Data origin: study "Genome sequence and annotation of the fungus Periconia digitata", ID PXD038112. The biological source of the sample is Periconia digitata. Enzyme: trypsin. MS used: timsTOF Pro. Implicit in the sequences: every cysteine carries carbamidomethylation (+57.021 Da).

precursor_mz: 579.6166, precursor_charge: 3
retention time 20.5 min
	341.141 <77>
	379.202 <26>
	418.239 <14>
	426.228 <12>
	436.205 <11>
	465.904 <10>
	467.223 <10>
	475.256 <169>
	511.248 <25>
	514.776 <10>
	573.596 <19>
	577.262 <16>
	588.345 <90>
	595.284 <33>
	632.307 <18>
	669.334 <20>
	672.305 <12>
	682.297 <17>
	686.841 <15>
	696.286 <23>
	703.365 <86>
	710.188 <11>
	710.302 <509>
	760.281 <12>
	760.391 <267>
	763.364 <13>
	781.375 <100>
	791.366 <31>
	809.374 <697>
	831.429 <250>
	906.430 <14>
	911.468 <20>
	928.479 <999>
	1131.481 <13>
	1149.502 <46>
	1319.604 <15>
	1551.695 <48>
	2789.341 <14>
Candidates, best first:
1) HIGADTDVPAGDIGVSGR 0.99
Precursor error: -12.1 ppm
Share of listed intensity explained: 93%
Cleavages seen: 10 of 17
Source protein: Glutamate dehydrogenase (PDIGIT_LOCUS11818, A0A9W4UM32)
Residues: 142-159
Species: Periconia digitata
Measured neutral mass: 1735.828 Da
Residues whose order the peaks leave open: H1-A4, D5-T6, V15-R18
Explained peaks: PAGD internal = 341.141, b4 = 379.202, y4 = 418.239, y5 = 475.256, PAGDIG internal = 511.248, b6-H2O = 577.262, y6 = 588.345, b6 = 595.284, y7 = 703.365, b7 = 710.302, y8 = 760.391, a8 = 781.375, b8-H2O = 791.366, b8 = 809.374, y9 = 831.429, b9 = 906.430, y10-NH3 = 911.468, y10 = 928.479, b12-H2O = 1131.481, b12 = 1149.502, b14 = 1319.604